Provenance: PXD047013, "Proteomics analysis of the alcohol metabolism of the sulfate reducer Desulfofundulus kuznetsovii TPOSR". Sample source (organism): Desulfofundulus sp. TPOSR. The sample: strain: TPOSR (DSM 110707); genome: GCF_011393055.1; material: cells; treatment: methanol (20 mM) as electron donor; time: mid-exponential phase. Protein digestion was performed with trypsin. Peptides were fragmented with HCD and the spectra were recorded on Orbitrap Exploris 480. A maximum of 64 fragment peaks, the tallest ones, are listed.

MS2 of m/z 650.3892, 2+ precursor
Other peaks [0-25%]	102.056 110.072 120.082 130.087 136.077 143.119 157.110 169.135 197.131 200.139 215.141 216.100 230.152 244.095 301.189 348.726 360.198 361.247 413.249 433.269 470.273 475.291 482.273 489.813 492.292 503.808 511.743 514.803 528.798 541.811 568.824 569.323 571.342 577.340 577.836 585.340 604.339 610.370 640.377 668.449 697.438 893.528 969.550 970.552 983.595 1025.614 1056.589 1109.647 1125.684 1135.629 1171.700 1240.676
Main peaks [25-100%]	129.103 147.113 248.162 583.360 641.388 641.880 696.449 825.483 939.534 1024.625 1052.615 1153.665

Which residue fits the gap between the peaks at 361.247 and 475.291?
That is a gap of 114.044, so it matches asparagine (N) (residue mass 114.043).

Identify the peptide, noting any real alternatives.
{"RALEIIENITK": "firm"}

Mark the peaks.
| m/z | ion |
|---|---|
| 147.113 | y_1 |
| 248.162 | y_2 |
| 361.247 | y_3 |
| 475.291 | y_4 |
| 604.339 | y_5 |
| 470.273 | b_4 |
| 583.360 | b_5 |
| 696.449 | b_6 |
| 348.726 | b_6²⁺ |
| 825.483 | b_7 |
| 413.249 | b_7²⁺ |
| 939.534 | b_8 |
| 1052.615 | b_9 |
| 1153.665 | b_10 |
| 577.340 | b_10²⁺ |
| 129.103 | y_1-H2O |
| 130.087 | y_1-NH3 |
| 230.152 | y_2-H2O |
| 568.824 | b_10-NH3²⁺ |
| 668.449 | a_6 |
| 1024.625 | a_9 |
| 641.388 | parent-H2O²⁺ |
| 641.880 | parent-NH3²⁺ |
| 197.131 | IT-H2O internal |
| 215.141 | IT internal |
| 216.100 | EN-CO internal |
| 244.095 | EN internal |
| 102.056 | immonium E |
| 569.323 | b_10-NH3²⁺ isotope |
| 577.836 | b_10²⁺ isotope |